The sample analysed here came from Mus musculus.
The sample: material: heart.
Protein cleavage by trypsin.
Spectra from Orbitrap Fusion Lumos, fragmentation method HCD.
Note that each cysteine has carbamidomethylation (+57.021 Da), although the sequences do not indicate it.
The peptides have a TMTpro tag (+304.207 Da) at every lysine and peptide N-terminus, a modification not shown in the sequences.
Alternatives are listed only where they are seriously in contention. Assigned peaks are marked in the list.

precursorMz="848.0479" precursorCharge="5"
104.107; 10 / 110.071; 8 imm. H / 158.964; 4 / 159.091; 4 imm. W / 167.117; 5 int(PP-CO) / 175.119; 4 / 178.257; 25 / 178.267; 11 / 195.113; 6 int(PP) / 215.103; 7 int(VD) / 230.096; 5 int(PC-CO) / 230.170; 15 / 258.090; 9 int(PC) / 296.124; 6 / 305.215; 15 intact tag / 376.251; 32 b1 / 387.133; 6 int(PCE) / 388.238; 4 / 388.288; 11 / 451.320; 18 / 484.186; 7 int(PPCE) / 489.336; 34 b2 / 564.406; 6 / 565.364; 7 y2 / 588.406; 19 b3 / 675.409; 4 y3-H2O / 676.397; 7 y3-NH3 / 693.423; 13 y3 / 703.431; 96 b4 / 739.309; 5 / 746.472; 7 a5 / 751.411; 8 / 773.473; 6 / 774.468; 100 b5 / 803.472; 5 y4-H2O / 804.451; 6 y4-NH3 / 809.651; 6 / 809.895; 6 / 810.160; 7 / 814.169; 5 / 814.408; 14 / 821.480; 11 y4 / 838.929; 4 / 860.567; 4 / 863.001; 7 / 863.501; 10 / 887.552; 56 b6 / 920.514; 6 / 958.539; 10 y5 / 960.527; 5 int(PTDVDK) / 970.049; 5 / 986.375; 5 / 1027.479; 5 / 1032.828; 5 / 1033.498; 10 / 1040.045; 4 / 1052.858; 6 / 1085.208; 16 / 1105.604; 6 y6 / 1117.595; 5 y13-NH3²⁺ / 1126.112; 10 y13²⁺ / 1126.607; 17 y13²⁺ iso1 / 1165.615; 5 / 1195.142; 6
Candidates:
1) AIVDALPPPCESACSLPTDVDKWFHQQKN (prob. 90%)
Elemental formula: C170[13C]21H298N42[15N]6O55S2 | Calculated mass: 4235.1965 Da | Matched intensity: 66% | Backbone bonds with an ion: 12 of 28 | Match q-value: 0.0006 | Protein match: Inorganic pyrophosphatase (Ppa1, Q9D819) | Position in protein: 261-289 | Residues whose order the peaks leave open: P7-L16, P17-W23, K28-N29